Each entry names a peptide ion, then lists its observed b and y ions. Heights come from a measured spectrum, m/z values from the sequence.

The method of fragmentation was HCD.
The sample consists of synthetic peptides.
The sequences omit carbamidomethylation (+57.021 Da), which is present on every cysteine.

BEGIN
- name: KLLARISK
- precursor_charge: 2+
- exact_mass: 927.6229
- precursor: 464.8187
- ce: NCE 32
* 147.113:4% <y1>
* 234.145:3% <y2>
* 242.186:6% <b2>
* 400.771:8% <y7++>
* 503.330:4% <y4>
* 574.367:24% <y5>
* 687.451:100% <y6>
* 782.525:5% <b7>
* 800.535:80% <y7>
END

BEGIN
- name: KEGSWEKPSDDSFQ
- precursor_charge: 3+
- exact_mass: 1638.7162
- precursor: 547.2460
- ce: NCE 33
* 147.076:100% <y1>
* 258.145:4% <b2>
* 294.145:8% <y2>
* 315.166:2% <b3>
* 402.198:3% <b4>
* 515.254:2% <b9++>
* 572.767:8% <b10++>
* 588.278:4% <b5>
* 630.281:12% <b11++>
* 673.797:11% <b12++>
* 717.320:9% <b6>
* 747.331:3% <b13++>
* 845.415:4% <b7>
END

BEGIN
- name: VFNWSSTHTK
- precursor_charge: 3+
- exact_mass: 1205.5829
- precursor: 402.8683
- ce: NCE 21
* 147.113:3% <y1>
* 247.144:27% <b2>
* 248.160:5% <y2>
* 287.153:3% <y5++>
* 330.669:5% <y6++>
* 361.187:6% <b3>
* 385.219:4% <y3>
* 423.709:20% <y7++>
* 480.730:75% <y8++>
* 554.265:100% <y9++>
* 573.299:27% <y5>
* 660.331:60% <y6>
* 846.410:21% <y7>
* 960.453:2% <y8>
END